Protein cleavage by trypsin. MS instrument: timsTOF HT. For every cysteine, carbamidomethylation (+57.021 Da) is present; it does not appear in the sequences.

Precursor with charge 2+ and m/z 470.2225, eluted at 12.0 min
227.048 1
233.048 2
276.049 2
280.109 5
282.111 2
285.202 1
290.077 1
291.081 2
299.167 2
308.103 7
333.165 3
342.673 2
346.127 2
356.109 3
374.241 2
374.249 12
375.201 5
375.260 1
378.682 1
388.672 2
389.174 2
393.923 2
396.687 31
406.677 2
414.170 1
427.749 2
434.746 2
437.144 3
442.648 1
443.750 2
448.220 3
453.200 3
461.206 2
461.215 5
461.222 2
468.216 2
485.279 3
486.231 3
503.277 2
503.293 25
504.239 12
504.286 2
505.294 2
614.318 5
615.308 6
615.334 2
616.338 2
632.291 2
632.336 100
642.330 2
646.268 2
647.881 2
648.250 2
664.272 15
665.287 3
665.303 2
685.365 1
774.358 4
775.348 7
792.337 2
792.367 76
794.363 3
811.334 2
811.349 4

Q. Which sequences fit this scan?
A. FCEEARK
Posterior probability: 95%

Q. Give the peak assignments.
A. 632.336: y5, 792.367: y6, 396.687: y6++, 503.293: y4, 374.249: y3, 308.103: b2, 775.348: y6-NH3, 615.308: y5-NH3, 280.109: a2, 614.318: y5-H2O, 461.215: prec-H2O++, 774.358: y6-H2O, 486.231: int. EEAR, 437.144: b3, 485.279: y4-H2O, 285.202: y2-H2O

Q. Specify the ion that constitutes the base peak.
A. m/z 632.336, ion y5, the last 5 residues (EEARK), charge 1+.